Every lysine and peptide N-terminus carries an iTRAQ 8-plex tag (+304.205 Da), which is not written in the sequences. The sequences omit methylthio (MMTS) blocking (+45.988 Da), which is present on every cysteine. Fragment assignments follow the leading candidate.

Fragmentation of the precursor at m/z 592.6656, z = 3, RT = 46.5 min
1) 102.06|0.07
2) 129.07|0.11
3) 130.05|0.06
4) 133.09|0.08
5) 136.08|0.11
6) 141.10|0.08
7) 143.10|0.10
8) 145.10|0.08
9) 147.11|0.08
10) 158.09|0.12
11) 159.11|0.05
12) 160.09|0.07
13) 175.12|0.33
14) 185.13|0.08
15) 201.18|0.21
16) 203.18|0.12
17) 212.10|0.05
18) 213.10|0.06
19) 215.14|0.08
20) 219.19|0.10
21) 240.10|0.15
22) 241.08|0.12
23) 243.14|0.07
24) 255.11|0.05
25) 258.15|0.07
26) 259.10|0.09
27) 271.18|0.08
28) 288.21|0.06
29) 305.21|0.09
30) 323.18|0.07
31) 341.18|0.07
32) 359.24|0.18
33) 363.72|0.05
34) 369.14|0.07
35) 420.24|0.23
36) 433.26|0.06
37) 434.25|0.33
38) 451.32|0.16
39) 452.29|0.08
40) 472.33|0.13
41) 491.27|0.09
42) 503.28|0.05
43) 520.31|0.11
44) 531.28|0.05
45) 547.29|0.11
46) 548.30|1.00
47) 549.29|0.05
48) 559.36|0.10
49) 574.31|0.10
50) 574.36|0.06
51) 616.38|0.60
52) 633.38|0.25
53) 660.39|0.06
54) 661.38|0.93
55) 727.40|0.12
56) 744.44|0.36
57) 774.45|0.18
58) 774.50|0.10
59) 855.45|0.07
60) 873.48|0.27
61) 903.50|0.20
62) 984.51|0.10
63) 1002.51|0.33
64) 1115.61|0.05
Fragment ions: b2 (548.30), b3 (661.38), y6 (616.38), y7 (744.44), y9 (1002.51), y1 (175.12), b1 (434.25), y8 (873.48), a3 (633.38), b5 (903.50), b4 (774.45), y3 (359.24), y7-NH3 (727.40), y1-NH3 (158.09), a2 (520.31), y5 (559.36), y9-H2O (984.51), y2-NH3 (271.18), IA internal (185.13), imm(E) (102.06), y8-H2O (855.45), b2-NH3 (531.28), y10 (1115.61), y7-H2O 2+ (363.72)
Best candidate: ENLLEEQGSIALR
Conf.: 0.99
Elemental formula: C69[13C]7H130N21[15N]O26
Calculated monoisotopic mass: 1774.9732 Da
Precursor error: +1.0 ppm
Share of listed intensity explained: 62%
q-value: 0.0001
Protein: Spectrin alpha chain, non-erythrocytic 1 (SPTAN1, Q13813)
Residues: 1033-1045
Protein's organism: Homo sapiens
Measured neutral mass: 1774.975 Da
Residues the ladder does not order: S9-I10, A11-L12

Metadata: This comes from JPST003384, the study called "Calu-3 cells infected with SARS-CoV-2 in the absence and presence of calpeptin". The sample is from Homo sapiens. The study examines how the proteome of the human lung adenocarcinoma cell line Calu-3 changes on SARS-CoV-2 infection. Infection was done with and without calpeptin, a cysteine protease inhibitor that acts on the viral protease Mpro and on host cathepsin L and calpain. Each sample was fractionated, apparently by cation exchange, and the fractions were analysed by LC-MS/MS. Conditions of this sample: strain: Calu-3; material: cells. Digest: trypsin. Instrument for these spectra: TripleTOF 5600.